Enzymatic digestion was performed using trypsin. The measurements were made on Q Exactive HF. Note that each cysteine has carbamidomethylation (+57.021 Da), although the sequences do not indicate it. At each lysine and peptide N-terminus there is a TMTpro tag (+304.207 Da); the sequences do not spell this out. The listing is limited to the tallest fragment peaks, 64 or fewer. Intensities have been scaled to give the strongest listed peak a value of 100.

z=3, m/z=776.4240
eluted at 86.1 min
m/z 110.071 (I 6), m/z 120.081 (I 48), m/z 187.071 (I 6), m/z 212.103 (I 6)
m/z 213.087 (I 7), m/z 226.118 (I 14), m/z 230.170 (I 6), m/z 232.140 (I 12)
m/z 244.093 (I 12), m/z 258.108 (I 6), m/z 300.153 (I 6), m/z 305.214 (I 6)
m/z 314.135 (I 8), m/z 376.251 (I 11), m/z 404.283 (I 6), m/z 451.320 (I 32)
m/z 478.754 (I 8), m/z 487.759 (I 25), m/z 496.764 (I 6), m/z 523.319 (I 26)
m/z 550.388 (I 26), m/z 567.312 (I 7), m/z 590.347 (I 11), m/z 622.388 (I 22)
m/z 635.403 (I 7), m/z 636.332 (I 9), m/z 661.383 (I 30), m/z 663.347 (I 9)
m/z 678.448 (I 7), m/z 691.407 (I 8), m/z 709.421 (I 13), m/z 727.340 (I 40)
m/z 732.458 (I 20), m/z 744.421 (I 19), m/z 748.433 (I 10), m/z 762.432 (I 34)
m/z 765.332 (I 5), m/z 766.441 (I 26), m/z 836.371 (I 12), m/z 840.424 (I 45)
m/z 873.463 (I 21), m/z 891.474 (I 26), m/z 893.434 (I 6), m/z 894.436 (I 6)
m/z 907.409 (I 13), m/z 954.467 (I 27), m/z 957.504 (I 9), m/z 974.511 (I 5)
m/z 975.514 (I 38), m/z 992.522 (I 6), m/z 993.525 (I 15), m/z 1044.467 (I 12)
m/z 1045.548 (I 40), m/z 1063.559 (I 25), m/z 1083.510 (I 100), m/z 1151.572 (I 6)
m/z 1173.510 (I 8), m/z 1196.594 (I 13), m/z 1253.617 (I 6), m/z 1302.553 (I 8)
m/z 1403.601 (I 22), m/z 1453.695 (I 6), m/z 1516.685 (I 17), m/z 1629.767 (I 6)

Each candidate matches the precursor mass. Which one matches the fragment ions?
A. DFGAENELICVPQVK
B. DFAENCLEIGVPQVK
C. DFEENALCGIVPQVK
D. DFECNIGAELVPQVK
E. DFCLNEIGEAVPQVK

Best fit: E
In terms of matched b and y ions, the counts are 5 for A, 5 for B, 5 for C, 6 for D and 12 for E.

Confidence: confident, 99%
What each peak is: 120.08 imm. F, 258.11 internal GEA, 300.15 internal EIG, 305.21 intact tag, 451.32 y1, 550.39 y2, 567.31 b2, 678.45 y3, 727.34 b3, 744.42 y11++, 840.42 b4, 954.47 b5, 1083.51 b6, 1196.59 b7, 1253.62 b8, 1453.70 b10